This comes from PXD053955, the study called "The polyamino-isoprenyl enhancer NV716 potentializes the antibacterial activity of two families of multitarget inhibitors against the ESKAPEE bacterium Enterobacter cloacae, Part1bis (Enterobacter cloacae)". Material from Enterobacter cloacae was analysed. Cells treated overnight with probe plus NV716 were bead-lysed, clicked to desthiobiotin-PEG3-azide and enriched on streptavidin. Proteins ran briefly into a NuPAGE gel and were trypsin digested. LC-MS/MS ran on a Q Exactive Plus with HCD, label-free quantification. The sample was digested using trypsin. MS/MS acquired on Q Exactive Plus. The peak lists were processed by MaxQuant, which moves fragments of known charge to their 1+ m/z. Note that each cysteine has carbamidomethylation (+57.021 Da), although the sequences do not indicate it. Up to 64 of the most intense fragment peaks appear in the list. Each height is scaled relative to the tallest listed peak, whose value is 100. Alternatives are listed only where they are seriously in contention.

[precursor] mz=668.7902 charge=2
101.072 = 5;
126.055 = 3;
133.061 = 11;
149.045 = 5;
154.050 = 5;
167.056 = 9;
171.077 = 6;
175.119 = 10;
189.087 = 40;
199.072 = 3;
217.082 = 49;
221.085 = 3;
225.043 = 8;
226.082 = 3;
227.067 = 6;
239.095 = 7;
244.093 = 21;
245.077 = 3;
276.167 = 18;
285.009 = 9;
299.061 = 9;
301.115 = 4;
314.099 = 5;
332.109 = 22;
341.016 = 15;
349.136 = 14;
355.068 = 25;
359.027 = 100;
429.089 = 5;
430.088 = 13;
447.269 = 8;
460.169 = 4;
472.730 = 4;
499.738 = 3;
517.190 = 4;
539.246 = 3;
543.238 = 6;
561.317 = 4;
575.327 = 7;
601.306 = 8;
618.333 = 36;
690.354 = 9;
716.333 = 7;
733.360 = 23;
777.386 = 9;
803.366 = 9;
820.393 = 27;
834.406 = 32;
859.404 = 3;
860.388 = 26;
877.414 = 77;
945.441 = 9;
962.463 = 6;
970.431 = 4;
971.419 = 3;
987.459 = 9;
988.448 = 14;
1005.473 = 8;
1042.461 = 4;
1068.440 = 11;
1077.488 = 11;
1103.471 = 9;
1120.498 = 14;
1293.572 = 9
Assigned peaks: 101.072 imm(Q); 175.119 y1; 189.087 a2; 199.072 b2-H2O; 217.082 b2; 227.067 internal ED-H2O; 244.093 internal DQ; 245.077 internal ED; 276.167 y2; 301.115 internal DQG; 314.099 b3-H2O; 332.109 b3; 447.269 y3; 460.169 b4; 517.190 b5; 561.317 y4; 601.306 y5-NH3; 618.333 y5; 716.333 y6-NH3; 733.360 y6; 803.366 y7-NH3; 820.393 y7; 859.404 y8-H2O; 860.388 y8-NH3; 877.414 y8; 987.459 y9-H2O; 988.448 y9-NH3; 1005.473 y9; 1103.471 y10-NH3; 1120.498 y10
Shortlist:
* SEDQGSDGNK[Carbamyl]TR (90%)
Mods: carbamylation on K10; Elemental formula: C49H81N19O25; Precursor error: +0.6 ppm; Intensity explained: 55%; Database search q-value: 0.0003; Protein match: Porin OmpC (ompC, A0A7H8UHN8); Organism: Enterobacter cloacae; Observed mass: 1335.566 Da; Stretches of unproven order: S1-E2